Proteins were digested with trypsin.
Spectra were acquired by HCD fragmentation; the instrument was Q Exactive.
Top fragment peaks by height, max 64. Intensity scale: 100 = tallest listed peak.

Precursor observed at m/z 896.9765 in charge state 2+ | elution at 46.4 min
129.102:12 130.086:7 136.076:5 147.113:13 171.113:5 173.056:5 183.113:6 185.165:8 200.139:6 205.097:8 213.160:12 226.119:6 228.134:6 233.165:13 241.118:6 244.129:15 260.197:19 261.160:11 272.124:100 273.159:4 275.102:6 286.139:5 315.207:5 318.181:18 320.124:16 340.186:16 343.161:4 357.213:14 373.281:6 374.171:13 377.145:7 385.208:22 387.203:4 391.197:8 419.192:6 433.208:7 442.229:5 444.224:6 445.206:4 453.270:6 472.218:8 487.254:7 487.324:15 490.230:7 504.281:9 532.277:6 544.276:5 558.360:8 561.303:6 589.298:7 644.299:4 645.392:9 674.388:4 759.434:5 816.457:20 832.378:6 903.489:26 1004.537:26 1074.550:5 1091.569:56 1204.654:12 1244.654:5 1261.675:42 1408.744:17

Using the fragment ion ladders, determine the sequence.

For precursor m/z 896.9765 and charge 2+: neutral mass 1791.938 Da.

For the y series, read from the C-terminus and start from water plus a proton (19.018):
y1 147.113: +128.095 = K
y2 260.197: +113.084 = L/I
y3 373.281: +113.084 = L/I
y4 487.324: +114.043 = N
y5 558.360: +71.036 = A
y6 645.392: +87.032 = S
y7 759.434: +114.042 = N
y8 816.457: +57.023 = G
y9 903.489: +87.032 = S
y10 1004.537: +101.048 = T
y11 1091.569: +87.032 = S
y12 1204.654: +113.085 = L/I
y13 1261.675: +57.021 = G
y14 1408.744: +147.069 = F
The whole peptide (MH+) lies 384.20 above the last y ion, matching an open gap

Stepping through the b ions from the N-terminus, beginning from a proton (1.007):
b2 173.056: +172.049 = a mass that would fit D + G
b3 272.124: +99.068 = V
b4 385.208: +113.084 = L/I
b5 532.277: +147.069 = F
b6 589.298: +57.021 = G

These steps get as far as [gap 172.049]VLFGLSTSGNSANLLK, leaving the gaps open. Each L may be isoleucine.

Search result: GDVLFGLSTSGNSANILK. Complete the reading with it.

- GD: calculated 172.048, observed 172.049
Total: 1791.937 Da calculated, 1791.938 Da from the precursor.

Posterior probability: 99%
Matched peaks:
ion	m/z
y1-18	129.10
y1-17	130.09
y1	147.11
int. GL	171.11
b2	173.06
int. VL-28	185.17
int. NI-28	200.14
int. FG	205.10
int. VL	213.16
int. NI	228.13
int. LF-28	233.17
a3	244.13
y2	260.20
int. LF	261.16
b3	272.12
int. LFG	318.18
a4	357.21
y3	373.28
b4	385.21
y4	487.32
a5	504.28
b5	532.28
y5	558.36
a6	561.30
b6	589.30
y6	645.39
y7	759.43
y8	816.46
y9	903.49
y10	1004.54
y11-17	1074.55
y11	1091.57
y12	1204.65
y13-17	1244.65
y13	1261.68
y14	1408.74